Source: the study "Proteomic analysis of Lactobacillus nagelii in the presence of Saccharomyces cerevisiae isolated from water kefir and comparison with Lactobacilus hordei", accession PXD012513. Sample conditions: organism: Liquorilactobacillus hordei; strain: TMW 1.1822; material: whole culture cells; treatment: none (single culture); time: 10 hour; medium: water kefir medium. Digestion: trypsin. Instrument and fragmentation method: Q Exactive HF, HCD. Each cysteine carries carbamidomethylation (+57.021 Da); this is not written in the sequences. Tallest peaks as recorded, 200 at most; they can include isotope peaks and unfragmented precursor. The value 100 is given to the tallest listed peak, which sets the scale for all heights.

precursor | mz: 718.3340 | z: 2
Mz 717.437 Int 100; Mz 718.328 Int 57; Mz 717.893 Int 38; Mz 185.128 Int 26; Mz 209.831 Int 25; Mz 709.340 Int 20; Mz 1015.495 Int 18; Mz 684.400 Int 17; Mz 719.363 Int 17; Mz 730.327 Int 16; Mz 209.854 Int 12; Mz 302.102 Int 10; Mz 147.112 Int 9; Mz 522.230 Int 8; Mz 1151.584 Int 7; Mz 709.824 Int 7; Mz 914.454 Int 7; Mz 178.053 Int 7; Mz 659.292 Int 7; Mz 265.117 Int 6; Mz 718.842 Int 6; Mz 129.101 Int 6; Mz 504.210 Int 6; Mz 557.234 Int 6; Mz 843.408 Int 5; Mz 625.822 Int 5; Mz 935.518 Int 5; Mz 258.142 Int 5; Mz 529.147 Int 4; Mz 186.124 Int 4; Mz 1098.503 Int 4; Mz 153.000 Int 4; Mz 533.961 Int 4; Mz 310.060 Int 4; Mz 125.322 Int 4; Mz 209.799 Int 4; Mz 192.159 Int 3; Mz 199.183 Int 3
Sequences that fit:
* EYGATAIAHGCTGK (good)
Modifications: only the fixed ones | Intensity explained: 38% | Bonds covered: 7 of 13 | Protein: Argininosuccinate synthase (argG, A0A3S6QMH3) | Protein positions: 107-120 | Organism: Liquorilactobacillus hordei
Fragment assignments: y(1) = 147.112; y(5) = 522.230; y(6) = 659.292; y(7) = 730.327; y(8) = 843.408; y(9) = 914.454; y(10) = 1015.495; y(1)-H2O = 129.101; y(2)-H2O = 186.124; b(5)-H2O = 504.210; b(11)-H2O++ = 557.234; a(2) = 265.117; parent-NH3++ = 709.824; parent++ = 718.328; internal AI = 185.128